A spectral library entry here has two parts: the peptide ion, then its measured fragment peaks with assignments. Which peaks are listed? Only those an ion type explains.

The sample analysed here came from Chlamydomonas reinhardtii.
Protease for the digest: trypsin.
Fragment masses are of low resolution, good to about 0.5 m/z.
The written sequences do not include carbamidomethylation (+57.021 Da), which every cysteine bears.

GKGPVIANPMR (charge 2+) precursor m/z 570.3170
403.3,1461 [y3] 477.8,2496 [y9^2] 517.3,1592 [y4] 552.4,10000 [b6] 553.6,1349 [b6 13C] 588.4,4996 [y5] 589.4,1504 [y5 13C] 606.3,945 [b7-NH3] 683.4,1123 [y6-H2O] 701.4,2721 [y6]
702.3,1303 [y6 13C] 897.6,2134 [y8] 954.6,7693 [y9] 955.6,3496 [y9 13C]
Confidence: confident, 99%

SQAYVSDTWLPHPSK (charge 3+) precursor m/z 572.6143
216.1,809 [b2] 287.2,413 [b3] 331.2,356 [y3] 549.4,245 [b5] 565.3,925 [y5] 633.8,970 [y11^2] 678.4,346 [y6] 715.5,2439 [y12^2] 751.1,10000 [y13^2]
Confidence: confident, 99%

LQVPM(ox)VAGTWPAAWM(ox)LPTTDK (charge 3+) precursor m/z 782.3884
561.3,3849 [y5] 562.3,1659 [y5 13C] 624.1,10000 [y11^2] 674.4,3612 [y6] 675.4,1684 [y6 13C] 821.4,2048 [y7] 831.5,2126 [y15^2] 836.7,1958 [b15^2] 885.6,1695 [a9] 896.5,1777 [b9-NH3]
913.5,2058 [b9] 1002.9,1777 [y18^2] 1007.6,2991 [y8] 1008.6,1965 [y8 13C] 1099.6,4117 [b10] 1246.7,2793 [y11] 1247.7,1919 [y11 13C]
Confidence: confident, 99%